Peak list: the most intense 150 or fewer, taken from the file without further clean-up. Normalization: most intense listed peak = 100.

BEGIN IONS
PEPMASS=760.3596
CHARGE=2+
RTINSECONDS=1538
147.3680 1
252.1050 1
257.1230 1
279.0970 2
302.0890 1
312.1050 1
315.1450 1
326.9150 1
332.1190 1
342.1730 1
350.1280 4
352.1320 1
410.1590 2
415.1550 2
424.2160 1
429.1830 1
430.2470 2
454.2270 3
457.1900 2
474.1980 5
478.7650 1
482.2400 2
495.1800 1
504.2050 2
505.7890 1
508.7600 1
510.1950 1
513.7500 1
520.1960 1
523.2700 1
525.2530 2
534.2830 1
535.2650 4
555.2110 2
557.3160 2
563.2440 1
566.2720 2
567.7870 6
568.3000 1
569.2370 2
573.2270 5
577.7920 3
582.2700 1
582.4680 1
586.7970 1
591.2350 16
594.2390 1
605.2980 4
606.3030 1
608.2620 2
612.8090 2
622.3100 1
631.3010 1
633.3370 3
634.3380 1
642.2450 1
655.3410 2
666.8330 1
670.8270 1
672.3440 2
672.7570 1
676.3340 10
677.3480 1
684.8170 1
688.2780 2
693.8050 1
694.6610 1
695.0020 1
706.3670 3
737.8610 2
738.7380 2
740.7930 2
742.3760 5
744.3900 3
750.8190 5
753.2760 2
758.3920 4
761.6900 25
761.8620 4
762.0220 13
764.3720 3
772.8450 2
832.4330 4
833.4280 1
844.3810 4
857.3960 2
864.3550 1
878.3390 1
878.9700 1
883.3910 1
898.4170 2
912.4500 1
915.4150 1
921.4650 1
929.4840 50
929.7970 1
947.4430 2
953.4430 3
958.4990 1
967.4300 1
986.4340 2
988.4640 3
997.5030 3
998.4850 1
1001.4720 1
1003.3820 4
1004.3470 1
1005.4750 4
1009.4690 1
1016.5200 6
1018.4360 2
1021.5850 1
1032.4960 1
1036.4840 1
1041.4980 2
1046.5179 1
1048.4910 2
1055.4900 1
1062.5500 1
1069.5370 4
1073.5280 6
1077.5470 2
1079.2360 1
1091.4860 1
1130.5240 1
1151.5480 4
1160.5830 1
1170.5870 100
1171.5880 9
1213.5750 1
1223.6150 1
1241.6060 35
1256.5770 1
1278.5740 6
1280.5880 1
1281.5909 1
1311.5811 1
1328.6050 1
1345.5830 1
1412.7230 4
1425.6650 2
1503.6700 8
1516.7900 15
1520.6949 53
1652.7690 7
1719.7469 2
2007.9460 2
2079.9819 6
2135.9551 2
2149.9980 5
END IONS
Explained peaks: y5 (605.30); y6 (676.33); y8 (832.43); y9 (929.48); y10 (1016.52); y10^2+ (508.76); y11 (1073.53); y12 (1170.59); y13 (1241.61); b2 (279.10); b3 (350.13); b5 (504.21); b6 (591.24); b7 (688.28); b9 (844.38); b10 (915.42); b11 (986.43); b14 (1345.58); y7-NH3 (758.39); y9-NH3 (912.45); y10-H2O (998.49); y13-H2O (1223.62); y13-NH3^2+ (612.81); b3-H2O (332.12); b6-H2O (573.23); a6 (563.24); y5 M+1 (606.30); y12 M+1 (1171.59)
Ranked matches:
- YDAPGSPGVAAEVMR - 99%
Mods: none | Chemical formula: C65H102N18O22S | Precursor error: -5.9 ppm | Protein: Extradiol ring-cleavage dioxygenase class III enzyme subunit B domain-containing protein (PDIGIT_LOCUS9430, A0A9W4XLG4) | Species: Periconia digitata | Measured neutral mass: 1518.705 Da

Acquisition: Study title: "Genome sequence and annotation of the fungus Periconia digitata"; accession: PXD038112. Biological source: Periconia digitata. Experimental condition: strain: Y3 (CNCM I-4278); material: mycelium. Peptides were generated by digestion with trypsin. Measurements were performed with timsTOF Pro as the instrument.